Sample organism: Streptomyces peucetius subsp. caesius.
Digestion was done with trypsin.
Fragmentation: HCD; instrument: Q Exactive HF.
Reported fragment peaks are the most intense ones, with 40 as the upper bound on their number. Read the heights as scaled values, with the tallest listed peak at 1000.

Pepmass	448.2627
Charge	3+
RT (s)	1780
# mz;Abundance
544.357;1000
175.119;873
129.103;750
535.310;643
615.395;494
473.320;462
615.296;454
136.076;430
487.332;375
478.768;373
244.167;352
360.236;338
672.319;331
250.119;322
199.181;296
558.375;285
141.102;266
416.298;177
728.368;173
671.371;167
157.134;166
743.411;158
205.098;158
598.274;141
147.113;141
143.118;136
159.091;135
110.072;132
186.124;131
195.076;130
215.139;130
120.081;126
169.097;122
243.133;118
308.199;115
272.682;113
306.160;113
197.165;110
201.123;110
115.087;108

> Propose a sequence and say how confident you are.
KLEEDLAAIK(+57.02)R 0.90

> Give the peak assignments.
175.119 y1, 272.682 y4^2, 308.199 y5^2, 360.236 y2, 473.320 y3, 544.357 y4, 598.274 b5-NH3, 615.296 b5, 615.395 y5

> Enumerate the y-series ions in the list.
y1, y2, y3, y4 and y5.